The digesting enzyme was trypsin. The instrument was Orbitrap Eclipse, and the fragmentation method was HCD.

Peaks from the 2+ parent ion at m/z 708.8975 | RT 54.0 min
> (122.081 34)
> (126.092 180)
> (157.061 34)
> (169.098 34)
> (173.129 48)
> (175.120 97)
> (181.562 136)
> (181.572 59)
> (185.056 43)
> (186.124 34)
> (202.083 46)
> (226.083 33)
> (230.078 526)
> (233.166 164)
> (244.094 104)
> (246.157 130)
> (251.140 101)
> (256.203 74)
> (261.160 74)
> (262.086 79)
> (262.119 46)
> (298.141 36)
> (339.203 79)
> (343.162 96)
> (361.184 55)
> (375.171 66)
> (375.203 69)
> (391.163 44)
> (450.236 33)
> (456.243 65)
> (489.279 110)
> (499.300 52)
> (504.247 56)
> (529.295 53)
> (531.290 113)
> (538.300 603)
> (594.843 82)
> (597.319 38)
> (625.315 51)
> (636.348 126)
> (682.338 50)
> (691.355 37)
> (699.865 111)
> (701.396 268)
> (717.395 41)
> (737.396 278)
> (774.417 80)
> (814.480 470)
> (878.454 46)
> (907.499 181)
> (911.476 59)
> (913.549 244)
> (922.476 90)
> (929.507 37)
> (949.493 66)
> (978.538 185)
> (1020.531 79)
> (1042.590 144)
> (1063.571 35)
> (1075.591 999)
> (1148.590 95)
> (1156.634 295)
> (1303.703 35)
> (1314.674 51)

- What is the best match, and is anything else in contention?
  LFNEVIK[+42.0106]K[+42.0106]DAR
Confidence in the match: 90%

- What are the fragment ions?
  * 126.09 = K(ac)-NH3 immonium
* 175.12 = y1
* 233.17 = a2
* 246.16 = y2
* 261.16 = b2
* 343.16 = internal NEV
* 361.18 = y3
* 375.20 = b3
* 391.16 = internal FNE
* 456.24 = internal K[+42.0106]K[+42.0106]D
* 504.25 = b4
* 531.29 = y4
* 701.40 = y5
* 814.48 = y6
* 913.55 = y7
* 1042.59 = y8
* 1156.63 = y9
* 1303.70 = y10

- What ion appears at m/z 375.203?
  mz=375.203; ion=b3; description=the first 3 residues (LFN), charge 1+

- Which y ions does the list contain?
  y1, y2, y3, y4, y5, y6, y7, y8, y9 and y10.

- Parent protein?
  Transcription factor tau 131 kDa subunit (TFC4, P33339), residues 150 to 160.

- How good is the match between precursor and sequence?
  Error +2.2 ppm vs. calculated m/z 708.8959.